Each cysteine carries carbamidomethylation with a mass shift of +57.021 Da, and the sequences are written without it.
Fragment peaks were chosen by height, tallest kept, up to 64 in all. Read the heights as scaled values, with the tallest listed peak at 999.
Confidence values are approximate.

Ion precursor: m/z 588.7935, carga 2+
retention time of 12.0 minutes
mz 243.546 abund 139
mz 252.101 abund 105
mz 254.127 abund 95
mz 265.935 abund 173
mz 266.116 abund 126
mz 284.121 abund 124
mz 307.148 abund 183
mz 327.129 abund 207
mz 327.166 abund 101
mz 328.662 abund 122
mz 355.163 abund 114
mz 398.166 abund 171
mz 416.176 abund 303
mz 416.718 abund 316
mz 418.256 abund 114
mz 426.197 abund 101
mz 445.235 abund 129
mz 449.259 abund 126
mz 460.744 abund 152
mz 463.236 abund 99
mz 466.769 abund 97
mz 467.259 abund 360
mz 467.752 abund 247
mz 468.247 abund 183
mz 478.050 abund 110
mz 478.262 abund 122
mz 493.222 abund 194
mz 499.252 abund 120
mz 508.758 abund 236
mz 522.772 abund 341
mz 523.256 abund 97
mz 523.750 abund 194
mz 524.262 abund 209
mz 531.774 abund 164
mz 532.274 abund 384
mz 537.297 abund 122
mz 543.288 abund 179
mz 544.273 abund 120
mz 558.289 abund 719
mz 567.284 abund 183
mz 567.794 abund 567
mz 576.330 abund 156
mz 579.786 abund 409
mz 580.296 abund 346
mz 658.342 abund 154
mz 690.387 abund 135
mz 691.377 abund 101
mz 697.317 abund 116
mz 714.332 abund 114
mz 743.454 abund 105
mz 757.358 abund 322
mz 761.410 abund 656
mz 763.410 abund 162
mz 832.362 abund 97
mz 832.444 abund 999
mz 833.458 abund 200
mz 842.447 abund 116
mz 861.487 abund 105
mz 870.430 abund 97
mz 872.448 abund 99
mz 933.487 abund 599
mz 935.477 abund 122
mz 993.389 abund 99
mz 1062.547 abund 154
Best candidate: (+43.01)-AETAANRICK, probability 0.90
Chemical formula: C46H81N17O17S
Monoisotopic mass: 1175.5717 Da
Precursor error: +0.6 ppm
Share of listed intensity explained: 42%
Cleavages seen: 7 of 9
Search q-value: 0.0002
Matched peaks:
mz 243.546 abund 139 "none"
mz 252.101 abund 105 "none"
mz 254.127 abund 95 "none"
mz 265.935 abund 173 "none"
mz 266.116 abund 126 "none"
mz 284.121 abund 124 "none"
mz 307.148 abund 183 "y2"
mz 327.129 abund 207 "b3-H2O"
mz 327.166 abund 101 "none"
mz 328.662 abund 122 "none"
mz 355.163 abund 114 "none"
mz 398.166 abund 171 "b4-H2O"
mz 416.176 abund 303 "b4"
mz 416.718 abund 316 "y7++"
mz 418.256 abund 114 "none"
mz 426.197 abund 101 "none"
mz 445.235 abund 129 "none"
mz 449.259 abund 126 "none"
mz 460.744 abund 152 "none"
mz 463.236 abund 99 "none"
mz 466.769 abund 97 "none"
mz 467.259 abund 360 "y8++"
mz 467.752 abund 247 "none"
mz 468.247 abund 183 "none"
mz 478.050 abund 110 "none"
mz 478.262 abund 122 "none"
mz 493.222 abund 194 "none"
mz 499.252 abund 120 "none"
mz 508.758 abund 236 "none"
mz 522.772 abund 341 "y9-H2O++"
mz 523.256 abund 97 "y9-NH3++"
mz 523.750 abund 194 "none"
mz 524.262 abund 209 "none"
mz 531.774 abund 164 "y9++"
mz 532.274 abund 384 "none"
mz 537.297 abund 122 "none"
mz 543.288 abund 179 "none"
mz 544.273 abund 120 "none"
mz 558.289 abund 719 "none"
mz 567.284 abund 183 "none"
mz 567.794 abund 567 "none"
mz 576.330 abund 156 "y4"
mz 579.786 abund 409 "p-H2O++"
mz 580.296 abund 346 "none"
mz 658.342 abund 154 "none"
mz 690.387 abund 135 "none"
mz 691.377 abund 101 "none"
mz 697.317 abund 116 "none"
mz 714.332 abund 114 "none"
mz 743.454 abund 105 "none"
mz 757.358 abund 322 "b7"
mz 761.410 abund 656 "y6"
mz 763.410 abund 162 "none"
mz 832.362 abund 97 "none"
mz 832.444 abund 999 "y7"
mz 833.458 abund 200 "none"
mz 842.447 abund 116 "a8"
mz 861.487 abund 105 "none"
mz 870.430 abund 97 "b8"
mz 872.448 abund 99 "none"
mz 933.487 abund 599 "y8"
mz 935.477 abund 122 "none"
mz 993.389 abund 99 "none"
mz 1062.547 abund 154 "y9"

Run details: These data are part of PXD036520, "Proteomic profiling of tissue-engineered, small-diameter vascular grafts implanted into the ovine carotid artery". The sample under study is from Ovis aries. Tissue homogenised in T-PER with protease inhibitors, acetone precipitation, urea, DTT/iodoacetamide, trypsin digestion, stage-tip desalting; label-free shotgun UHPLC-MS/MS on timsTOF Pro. Digest: trypsin. The instrument in this experiment was timsTOF Pro.